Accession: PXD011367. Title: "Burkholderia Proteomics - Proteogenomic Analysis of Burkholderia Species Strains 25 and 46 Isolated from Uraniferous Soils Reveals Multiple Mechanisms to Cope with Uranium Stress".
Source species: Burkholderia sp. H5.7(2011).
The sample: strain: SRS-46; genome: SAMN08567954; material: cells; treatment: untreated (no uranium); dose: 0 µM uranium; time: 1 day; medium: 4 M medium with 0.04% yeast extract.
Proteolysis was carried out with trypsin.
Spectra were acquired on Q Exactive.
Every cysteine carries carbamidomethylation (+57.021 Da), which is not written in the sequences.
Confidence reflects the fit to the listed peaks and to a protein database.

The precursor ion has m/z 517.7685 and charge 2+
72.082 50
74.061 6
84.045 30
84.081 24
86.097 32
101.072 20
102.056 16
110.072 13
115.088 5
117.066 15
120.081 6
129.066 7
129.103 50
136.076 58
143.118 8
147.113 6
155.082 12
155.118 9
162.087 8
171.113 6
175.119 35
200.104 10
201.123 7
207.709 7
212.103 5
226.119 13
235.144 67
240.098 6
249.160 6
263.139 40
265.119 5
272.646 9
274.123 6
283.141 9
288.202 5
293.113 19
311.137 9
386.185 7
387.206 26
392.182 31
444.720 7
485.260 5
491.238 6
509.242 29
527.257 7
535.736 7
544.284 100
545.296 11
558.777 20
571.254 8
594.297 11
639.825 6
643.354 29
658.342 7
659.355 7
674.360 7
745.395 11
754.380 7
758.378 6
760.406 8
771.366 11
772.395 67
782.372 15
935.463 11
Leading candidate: VYEVPQGSR
Confidence: secure, 99%
PTMs: none
Calculated monoisotopic mass: 1033.5193 Da
Explained intensity: 56%
Bonds covered: 5 of 8
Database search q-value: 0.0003
Precursor neutral mass: 1033.522 Da
Residues the ladder does not order: P5-S8
What each peak is: {"y1": 175.12, "y5": 544.28, "y5++": 272.65, "y6": 643.35, "y7": 772.40, "y8": 935.46, "b2": 263.14, "b3": 392.18, "y5-NH3": 527.26, "y7-H2O": 754.38, "a2": 235.14, "int. PQ": 226.12, "int. YE-CO": 265.12, "int. PQG": 283.14, "int. YE": 293.11, "immonium V": 72.08, "immonium E-H2O": 84.05, "immonium Q": 101.07, "immonium E": 102.06, "immonium Y": 136.08}